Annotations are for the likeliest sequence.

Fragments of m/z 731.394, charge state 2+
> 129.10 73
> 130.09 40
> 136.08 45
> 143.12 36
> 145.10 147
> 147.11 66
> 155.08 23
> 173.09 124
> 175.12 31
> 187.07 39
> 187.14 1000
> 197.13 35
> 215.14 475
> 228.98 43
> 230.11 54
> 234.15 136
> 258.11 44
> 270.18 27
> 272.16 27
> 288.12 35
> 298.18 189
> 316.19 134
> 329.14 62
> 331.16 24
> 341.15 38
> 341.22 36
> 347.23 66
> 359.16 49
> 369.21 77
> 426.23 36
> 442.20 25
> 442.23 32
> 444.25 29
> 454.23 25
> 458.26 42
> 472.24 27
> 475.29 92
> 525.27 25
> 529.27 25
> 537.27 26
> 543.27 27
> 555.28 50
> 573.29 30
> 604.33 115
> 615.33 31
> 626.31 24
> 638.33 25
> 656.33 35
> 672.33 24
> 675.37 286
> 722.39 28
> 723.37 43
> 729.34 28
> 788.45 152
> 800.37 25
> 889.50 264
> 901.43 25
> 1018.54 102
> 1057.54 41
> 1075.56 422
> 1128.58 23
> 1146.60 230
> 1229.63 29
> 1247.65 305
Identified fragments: 187.14 (a2), 215.14 (b2), 1075.56 (y10), 1247.65 (y12), 675.37 (y6), 889.50 (y8), 1146.60 (y11), 298.18 (b3-H2O), 788.45 (y7), 145.10 (int TA-CO), 234.15 (y2), 316.19 (b3), 173.09 (int TA), 604.33 (y5), 1018.54 (y9), 475.29 (y4), 369.21 (b4-H2O), 129.10 (y1-H2O), 147.11 (y1), 347.23 (y3), 329.14 (int AEQ), 230.11 (int TAG), 555.28 (b6-H2O), 359.16 (int TAGE), 258.11 (int EQ), 458.26 (y4-NH3), 130.09 (y1-NH3), 187.07 (int GE), 426.23 (b5-H2O), 197.13 (b2-H2O), 288.12 (int GET), 656.33 (b7-H2O), 442.23 (int IAEQ), 615.33 (y12-H2O²⁺), 573.29 (b6), 444.25 (b5), 1229.63 (y12-H2O), 722.39 (parent-H2O²⁺), 529.27 (y10-H2O²⁺), 1128.58 (y11-H2O), 155.08 (int TA-H2O)
Peptide call: TLTAGETIAEQISK (prob. 99%)
Mods: none | Monoisotopic mass: 1460.7722 Da | Explained intensity: 88% | Bonds covered: 12 of 13 | Observed mass: 1460.773 Da | Residues the ladder does not order: T1-L2

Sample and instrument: Sample details: organism: Metallosphaera javensis; material: whole cells; treatment: none (host monoculture). Digestion protease: trypsin. The mass spectrometer used was Orbitrap Exploris 480, with HCD as the fragmentation method.